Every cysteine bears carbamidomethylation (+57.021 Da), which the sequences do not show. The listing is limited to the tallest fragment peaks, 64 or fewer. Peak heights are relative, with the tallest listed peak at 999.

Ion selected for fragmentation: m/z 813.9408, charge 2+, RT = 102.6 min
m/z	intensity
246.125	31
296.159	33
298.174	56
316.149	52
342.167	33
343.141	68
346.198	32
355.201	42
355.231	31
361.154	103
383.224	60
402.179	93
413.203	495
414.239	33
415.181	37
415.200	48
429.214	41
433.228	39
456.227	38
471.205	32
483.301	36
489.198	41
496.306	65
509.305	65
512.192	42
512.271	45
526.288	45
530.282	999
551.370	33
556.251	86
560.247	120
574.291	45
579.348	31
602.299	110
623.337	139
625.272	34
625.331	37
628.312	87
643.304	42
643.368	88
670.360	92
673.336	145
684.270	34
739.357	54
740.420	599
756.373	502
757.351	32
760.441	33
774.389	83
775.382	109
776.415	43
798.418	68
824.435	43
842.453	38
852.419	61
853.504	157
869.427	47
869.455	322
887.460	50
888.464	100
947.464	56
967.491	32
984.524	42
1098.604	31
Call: LSCLQATIPLPSLDV - secure
Theoretical neutral mass: 1625.8698 Da | Error: -1.7 ppm | From protein: Beta-1,3-galactosyltransferase pvg3 (pvg3, Q9USX0) | Residues: 364-378 | Organism: Schizosaccharomyces pombe
Ions assigned:
530.282: y_5
740.420: y_7
756.373: b_7-H2O
413.203: internal-PSLD
869.455: b_8-H2O
853.504: y_8
673.336: b_6
623.337: internal-PLPSLD
602.299: b_5
361.154: b_3
402.179: internal-CLQ
643.368: y_6
774.389: b_7
343.141: b_3-H2O
298.174: internal-LPS
316.149: internal-SLD
887.460: b_8
512.271: y_5-H2O
984.524: b_9
433.228: y_4
456.227: b_4-H2O
346.198: y_3
757.351: b_7-NH3
967.491: b_9-NH3

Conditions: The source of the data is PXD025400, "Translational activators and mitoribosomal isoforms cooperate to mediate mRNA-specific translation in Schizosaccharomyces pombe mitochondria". The sample was taken from Schizosaccharomyces pombe 927. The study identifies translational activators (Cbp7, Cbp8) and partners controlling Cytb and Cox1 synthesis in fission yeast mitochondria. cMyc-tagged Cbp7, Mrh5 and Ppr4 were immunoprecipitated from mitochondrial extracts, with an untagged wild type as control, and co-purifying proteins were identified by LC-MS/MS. Proteins were digested with trypsin. MS instrument: timsTOF Pro.